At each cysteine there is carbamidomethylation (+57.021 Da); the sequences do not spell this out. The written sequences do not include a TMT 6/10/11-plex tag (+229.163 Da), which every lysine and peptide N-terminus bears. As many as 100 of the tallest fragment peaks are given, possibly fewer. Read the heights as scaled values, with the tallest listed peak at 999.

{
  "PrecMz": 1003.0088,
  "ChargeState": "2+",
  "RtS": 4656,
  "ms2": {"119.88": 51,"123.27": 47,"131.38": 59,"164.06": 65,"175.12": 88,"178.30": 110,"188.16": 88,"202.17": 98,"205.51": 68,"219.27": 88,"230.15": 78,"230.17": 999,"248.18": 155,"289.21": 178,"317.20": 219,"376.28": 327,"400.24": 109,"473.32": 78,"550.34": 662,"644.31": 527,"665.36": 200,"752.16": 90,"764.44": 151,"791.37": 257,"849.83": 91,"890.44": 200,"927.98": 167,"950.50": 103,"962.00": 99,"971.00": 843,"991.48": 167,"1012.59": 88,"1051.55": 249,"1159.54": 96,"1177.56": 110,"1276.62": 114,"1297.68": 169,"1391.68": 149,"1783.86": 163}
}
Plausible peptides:
#1 SM(+15.99)EDFVTWVDSSK (strong)
Modified residues: oxidation on M2 | Molecular formula: C83[13C]8H139N17[15N]2O29S | Calculated monoisotopic mass: 2003.9916 Da | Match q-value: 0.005 | Measured neutral mass: 2004.003 Da
Peak annotations: intact tag at 230.17, a1 at 289.21, b1 at 317.20, y1 at 376.28, y3 at 550.34, b4-64 at 644.31, y4 at 665.36, y5 at 764.44, b5-64 at 791.37, b6-64 at 890.44, y6 at 950.50, p-64^2 at 971.00, y7 at 1051.55, b8-64 at 1177.56, y9 at 1297.68

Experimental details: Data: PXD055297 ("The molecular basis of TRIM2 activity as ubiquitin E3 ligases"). The study covers Homo sapiens and Mus musculus. Recorded for this sample: method: TMT isobaric labelling, high pH reversed-phase fractionation, nanoLC-MS/MS DDA; fraction: fraction 3. Digestion: trypsin. Fragmentation = HCD.